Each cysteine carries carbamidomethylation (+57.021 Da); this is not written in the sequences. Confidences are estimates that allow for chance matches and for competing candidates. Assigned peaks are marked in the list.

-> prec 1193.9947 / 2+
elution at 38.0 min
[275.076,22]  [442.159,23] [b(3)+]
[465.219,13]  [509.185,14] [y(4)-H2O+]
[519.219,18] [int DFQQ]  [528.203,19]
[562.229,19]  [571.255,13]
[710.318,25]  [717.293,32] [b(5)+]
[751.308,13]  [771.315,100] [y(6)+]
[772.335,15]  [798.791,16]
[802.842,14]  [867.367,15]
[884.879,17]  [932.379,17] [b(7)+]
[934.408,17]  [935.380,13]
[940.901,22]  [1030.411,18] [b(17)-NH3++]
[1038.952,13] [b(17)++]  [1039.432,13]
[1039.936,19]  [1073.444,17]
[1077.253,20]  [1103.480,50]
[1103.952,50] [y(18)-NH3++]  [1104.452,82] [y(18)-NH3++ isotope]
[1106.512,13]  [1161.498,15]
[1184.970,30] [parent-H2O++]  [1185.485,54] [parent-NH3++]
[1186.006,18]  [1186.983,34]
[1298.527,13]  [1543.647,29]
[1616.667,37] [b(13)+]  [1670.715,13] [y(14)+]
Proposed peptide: YYDFQQSTGHPEYPFSEEY
Estimated confidence: 90%
Alternatives: -
Mods: none
Molecular formula: C111H139N23O37
Monoisotopic mass: 2385.9702 Da
Explained intensity: 50%
Bonds covered: 5 of 18
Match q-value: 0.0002
Source protein: NADP-dependent oxidoreductase domain-containing protein (JEQ12_004309, A0A6P3E956)
Species: Ovis aries
Precursor neutral mass: 2385.975 Da
Residues whose order the peaks leave open: Y1-D3, F4-Q5, Q6-S7, T8-Y13, P14-E17, E18-Y19

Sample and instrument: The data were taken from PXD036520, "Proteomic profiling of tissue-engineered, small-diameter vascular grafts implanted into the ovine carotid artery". Derived from Ovis aries. Peptides were generated by digestion with trypsin. The instrument was timsTOF Pro.